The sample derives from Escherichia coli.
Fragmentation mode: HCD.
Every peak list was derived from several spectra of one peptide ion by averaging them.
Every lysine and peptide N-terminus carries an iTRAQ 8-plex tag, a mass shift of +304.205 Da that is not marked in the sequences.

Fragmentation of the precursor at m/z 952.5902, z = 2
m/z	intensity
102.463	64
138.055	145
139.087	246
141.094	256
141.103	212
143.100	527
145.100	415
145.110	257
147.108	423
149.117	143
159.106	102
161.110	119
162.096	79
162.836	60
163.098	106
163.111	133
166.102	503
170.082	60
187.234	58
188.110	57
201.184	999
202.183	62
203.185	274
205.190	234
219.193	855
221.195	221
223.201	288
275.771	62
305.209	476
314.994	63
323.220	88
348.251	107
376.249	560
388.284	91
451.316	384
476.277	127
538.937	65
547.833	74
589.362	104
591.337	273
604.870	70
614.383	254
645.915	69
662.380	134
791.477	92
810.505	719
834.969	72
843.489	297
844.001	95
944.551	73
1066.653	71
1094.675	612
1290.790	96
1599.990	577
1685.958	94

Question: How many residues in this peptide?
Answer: It has 9 residues.

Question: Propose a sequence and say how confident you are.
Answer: ATNAKPVYK
Estimated probability: 0.99
Alternatives: none

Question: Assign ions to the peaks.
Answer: 305.209 = tag ion, 348.251 = a1, 376.249 = b1, 451.316 = y1, 547.833 = b5++, 591.337 = b3, 614.383 = y2, 645.915 = b7++, 662.380 = b4, 810.505 = y4, 1094.675 = b5, 1290.790 = b7

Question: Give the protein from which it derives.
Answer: Uridylate kinase (pyrH, P0A7E9), residues 2 to 10.

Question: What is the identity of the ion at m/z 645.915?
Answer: The identity of the m/z 645.915 peak is b7++: the first 7 residues (ATNAKPV), charge 2+.

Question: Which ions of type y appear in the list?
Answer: y1, y2 and y4.

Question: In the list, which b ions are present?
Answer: b1, b3, b4, b5 and b7.